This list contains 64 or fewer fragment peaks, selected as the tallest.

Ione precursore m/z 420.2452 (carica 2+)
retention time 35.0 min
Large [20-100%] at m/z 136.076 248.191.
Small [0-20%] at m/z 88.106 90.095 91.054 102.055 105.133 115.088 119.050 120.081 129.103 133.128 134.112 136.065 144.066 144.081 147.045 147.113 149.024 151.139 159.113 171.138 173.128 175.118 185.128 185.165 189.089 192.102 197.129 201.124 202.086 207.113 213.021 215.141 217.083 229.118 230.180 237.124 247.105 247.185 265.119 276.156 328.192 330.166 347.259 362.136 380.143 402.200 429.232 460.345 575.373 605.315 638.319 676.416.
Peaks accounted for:
y1: 151.139
y2: 248.191
y3: 347.259
y4: 460.345
y5: 575.373
y6: 676.416
b2: 265.119
b3: 380.143
y1-H2O: 133.128
y1-NH3: 134.112
y2-H2O: 230.180
b2-H2O: 247.105
b3-H2O: 362.136
a2: 237.124
TD-CO internal: 189.089
VP internal: 197.129
DL-CO internal: 201.124
TD internal: 217.083
DL internal: 229.118
TDL internal: 330.166
TDLV internal: 429.232
Imm-Y: 136.076
Best candidate: YTDLVPK(+4)
Assignment confidence: secure
PTMs: a SILAC label on K7 | Intensity explained: 73% | Backbone bonds with an ion: 6 of 6 | From protein: SNW domain-containing protein 1 (SNW1, Q13573) | Protein's organism: Homo sapiens | Precursor neutral mass: 838.476 Da | Residues the ladder does not order: none

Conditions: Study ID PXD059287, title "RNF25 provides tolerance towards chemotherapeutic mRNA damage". Derived from Homo sapiens. Sample conditions: strain: HAP1; material: cells; dose: 5 µM; time: 4 hours; extract: diGly (ubiquitin remnant) peptide enrichment. Proteolysis was carried out with trypsin. Instrument and fragmentation method: Q Exactive Plus, HCD.